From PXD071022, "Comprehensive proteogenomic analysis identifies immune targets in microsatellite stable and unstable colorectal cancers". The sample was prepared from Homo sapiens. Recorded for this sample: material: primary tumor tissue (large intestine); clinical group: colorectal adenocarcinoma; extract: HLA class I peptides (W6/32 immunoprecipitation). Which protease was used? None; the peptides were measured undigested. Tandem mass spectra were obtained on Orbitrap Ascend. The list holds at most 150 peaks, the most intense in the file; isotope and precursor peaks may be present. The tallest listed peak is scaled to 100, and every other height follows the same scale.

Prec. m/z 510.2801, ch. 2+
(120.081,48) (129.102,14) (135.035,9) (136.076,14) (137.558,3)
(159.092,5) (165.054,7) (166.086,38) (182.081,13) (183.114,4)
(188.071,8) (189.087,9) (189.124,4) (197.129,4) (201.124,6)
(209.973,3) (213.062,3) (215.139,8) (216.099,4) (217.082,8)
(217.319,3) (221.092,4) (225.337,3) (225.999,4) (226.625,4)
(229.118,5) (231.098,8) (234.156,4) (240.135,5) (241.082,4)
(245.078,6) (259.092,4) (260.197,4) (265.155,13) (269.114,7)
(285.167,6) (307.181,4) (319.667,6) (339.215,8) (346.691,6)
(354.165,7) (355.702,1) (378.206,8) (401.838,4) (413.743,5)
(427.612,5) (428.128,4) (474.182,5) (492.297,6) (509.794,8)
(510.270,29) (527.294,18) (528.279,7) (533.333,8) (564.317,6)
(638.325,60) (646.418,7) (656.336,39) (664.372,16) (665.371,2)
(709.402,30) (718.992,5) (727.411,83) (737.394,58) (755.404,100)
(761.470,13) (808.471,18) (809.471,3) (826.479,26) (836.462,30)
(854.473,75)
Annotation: 755.404 -> b6, 727.411 -> a6, 854.473 -> b7, 638.325 -> b5-H2O, 737.394 -> b6-H2O, 120.081 -> F immonium, 656.336 -> b5, 166.086 -> y1, 836.462 -> b7-H2O, 826.479 -> a7, 527.294 -> int(ELRQ), 265.155 -> y2, 761.470 -> y6, 378.206 -> b6(2+), 231.098 -> a2, 354.165 -> b3-H2O, 528.279 -> b4, 319.667 -> b5-H2O(2+), 285.167 -> int(RQ), 241.082 -> b2-H2O, 259.092 -> b2
Best candidate: EELRQVVF [0.98]
Modified residues: none
Elemental formula: C46H74N12O14
Monoisotopic mass: 1018.5447 Da
Error: +0.9 ppm
Intensity explained: 65%
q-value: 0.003
Protein: E3 ubiquitin-protein ligase ZNF598 (ZNF598, Q86UK7)
Taxon: Homo sapiens